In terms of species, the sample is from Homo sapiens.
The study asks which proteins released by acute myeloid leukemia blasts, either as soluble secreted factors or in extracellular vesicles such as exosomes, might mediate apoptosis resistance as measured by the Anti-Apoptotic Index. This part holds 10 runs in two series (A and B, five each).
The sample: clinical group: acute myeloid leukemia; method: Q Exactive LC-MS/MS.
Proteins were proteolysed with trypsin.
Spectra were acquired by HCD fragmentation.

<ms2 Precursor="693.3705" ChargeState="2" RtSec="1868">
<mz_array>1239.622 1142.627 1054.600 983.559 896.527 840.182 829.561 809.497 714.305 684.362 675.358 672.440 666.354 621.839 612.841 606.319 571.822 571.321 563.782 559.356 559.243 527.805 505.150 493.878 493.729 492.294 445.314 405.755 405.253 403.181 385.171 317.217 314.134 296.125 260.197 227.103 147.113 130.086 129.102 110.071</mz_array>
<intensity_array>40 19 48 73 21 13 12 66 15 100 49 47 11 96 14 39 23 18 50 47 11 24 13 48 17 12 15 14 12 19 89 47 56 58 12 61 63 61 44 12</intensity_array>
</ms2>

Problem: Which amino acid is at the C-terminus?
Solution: Lysine (K).

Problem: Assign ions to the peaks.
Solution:
y1 +K 147.113
y2 +I 260.197
y3 +G 317.217
y4 +K 445.314
y5 +N 559.356
y6 +L 672.440
y7 +H 809.497
y7++ 405.253
y8 +S 896.527
y9 +S 983.559
y10 +A 1054.600
y10++ 527.805
y11++ +S 571.321
y12++ +T 621.839
b4 403.181
b7 +SSH 714.305
b11++ 563.782
b12 +I 1239.622
y1-H2O 129.102
y1-NH3 130.086
y12-H2O++ 612.841
b2-H2O 227.103
b3-H2O 314.134
b4-H2O 385.171
b6-H2O 559.243
precursor-H2O++ 684.362
immonium H 110.071
y11++ isotope 571.822

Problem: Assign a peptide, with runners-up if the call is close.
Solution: (ac)-TTSASSHLNKGIK (high)

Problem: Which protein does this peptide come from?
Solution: Glutamine synthetase (GLUL, P15104), residues 2 to 14.